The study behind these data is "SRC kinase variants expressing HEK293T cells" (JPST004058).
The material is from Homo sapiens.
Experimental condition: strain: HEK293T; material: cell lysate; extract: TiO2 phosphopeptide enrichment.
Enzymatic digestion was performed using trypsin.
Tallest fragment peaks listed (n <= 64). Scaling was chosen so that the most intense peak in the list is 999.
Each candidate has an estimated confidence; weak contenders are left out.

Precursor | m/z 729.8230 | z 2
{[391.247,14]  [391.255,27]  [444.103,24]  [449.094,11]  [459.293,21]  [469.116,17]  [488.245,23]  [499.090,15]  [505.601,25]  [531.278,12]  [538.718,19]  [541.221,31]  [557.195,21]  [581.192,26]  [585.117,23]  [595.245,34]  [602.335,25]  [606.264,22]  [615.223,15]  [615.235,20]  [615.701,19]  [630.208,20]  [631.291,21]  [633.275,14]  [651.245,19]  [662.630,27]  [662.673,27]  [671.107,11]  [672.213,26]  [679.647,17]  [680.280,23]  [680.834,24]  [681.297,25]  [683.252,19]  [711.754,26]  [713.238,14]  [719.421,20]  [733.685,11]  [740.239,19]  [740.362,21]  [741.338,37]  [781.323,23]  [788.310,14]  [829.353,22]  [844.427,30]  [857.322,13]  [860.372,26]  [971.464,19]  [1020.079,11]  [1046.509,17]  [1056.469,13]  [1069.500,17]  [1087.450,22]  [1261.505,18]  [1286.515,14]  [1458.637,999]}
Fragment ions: 1458.637 = parent, 844.427 = y7, 602.335 = y5, 680.834 = parent-98^2, 488.245 = y4-17, 1087.450 = y8, 615.223 = b5, 857.322 = b7
Proposed peptide: KADGY[Phospho]NQPDSKR, probability 0.90
PTMs: phosphorylation on Y5; Precursor mass error: +1.0 ppm; Bonds covered: 3 of 11; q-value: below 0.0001; Measured neutral mass: 1457.631 Da; Order not fixed by the main ion series: K1-G4, N6-Q7, P8-R12